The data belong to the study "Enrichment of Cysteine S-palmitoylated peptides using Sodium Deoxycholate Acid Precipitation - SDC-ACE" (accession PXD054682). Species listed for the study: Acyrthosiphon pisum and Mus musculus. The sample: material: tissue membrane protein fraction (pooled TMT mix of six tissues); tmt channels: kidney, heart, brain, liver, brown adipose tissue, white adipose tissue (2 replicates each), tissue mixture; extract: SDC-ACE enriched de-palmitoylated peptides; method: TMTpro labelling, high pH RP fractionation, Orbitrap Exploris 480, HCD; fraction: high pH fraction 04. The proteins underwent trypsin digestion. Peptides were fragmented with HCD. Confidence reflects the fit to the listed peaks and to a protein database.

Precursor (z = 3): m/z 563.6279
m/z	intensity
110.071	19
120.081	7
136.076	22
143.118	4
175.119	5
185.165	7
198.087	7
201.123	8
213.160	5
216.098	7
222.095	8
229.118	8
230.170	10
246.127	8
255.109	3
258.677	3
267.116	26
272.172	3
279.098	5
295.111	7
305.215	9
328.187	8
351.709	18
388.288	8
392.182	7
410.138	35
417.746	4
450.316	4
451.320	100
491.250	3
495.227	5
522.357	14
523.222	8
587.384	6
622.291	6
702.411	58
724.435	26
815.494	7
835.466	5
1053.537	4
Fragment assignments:
y1: 451.320
y3: 724.435
b2: 295.111
b3: 410.138
b4: 523.222
b5: 622.291
y4-17: 835.466
a2: 267.116
a4: 495.227
internal-LV-28: 185.165
internal-SQ-18: 198.087
internal-DL-28: 201.123
internal-LV: 213.160
internal-SQ: 216.098
internal-DL: 229.118
internal-YD: 279.098
internal-DLV: 328.187
internal-YDL: 392.182
internal-YDLV: 491.250
imm. Y: 136.076
whole tag: 305.215
Potential peptides:
1. MYDLVAGSQC(+57.02)LK(+304.21) (almost certain)
Modifications: carbamidomethylation on C10 and a TMTpro tag on K12; Calculated mass: 1687.8598 Da; Precursor mass error: +1.2 ppm; Cleavages seen: 6 of 11; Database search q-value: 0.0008; Source protein: Glycerol-3-phosphate dehydrogenase, mitochondrial (Gpd2, Q64521)